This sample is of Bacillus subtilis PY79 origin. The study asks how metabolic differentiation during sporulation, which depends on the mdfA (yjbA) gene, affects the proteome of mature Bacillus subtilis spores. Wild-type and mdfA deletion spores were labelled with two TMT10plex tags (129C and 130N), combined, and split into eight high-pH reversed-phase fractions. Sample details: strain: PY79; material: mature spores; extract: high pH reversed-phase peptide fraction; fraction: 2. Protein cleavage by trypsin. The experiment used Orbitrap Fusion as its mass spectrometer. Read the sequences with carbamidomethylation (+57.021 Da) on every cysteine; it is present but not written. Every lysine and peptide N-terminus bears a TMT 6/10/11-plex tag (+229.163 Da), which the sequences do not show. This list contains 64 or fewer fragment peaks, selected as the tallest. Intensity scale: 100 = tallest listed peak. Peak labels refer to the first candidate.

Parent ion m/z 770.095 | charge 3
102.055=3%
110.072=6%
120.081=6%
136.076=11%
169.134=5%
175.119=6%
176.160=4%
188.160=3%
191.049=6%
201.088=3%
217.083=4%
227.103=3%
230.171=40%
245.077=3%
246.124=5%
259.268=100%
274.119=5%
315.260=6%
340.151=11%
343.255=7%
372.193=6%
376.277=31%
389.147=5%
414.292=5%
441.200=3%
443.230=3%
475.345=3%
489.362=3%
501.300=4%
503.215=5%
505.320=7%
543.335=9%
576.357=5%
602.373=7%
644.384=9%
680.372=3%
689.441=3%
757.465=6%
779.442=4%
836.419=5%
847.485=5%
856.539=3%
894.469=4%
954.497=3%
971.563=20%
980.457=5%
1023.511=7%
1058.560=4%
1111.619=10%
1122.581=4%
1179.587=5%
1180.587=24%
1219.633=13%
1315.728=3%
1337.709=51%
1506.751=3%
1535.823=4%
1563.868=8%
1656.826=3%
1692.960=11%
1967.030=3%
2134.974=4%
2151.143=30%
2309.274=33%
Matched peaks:
376.28  y1 +K
505.32  y2 +E
576.36  y3 +A
689.44  y4 +L
1337.71  y10
343.26  b1 +L
414.29  b2 +A
543.34  b3 +E
644.38  b4 +T
757.47  b5 +L
856.54  b6 +V
971.56  b7 +D
1219.63  b9 +PE(na)
1506.75  b12 +TGE
315.26  a1
102.06  immonium E
230.17  intact tag
Match: LAETLVDPETGEILAEK plus a sodium ion in place of a proton (+21.982 Da), site not determined (fairly high, 90%)
Protein: DNA-directed RNA polymerase subunit beta (rpoB, P37870) | Precursor neutral mass: 2307.263 Da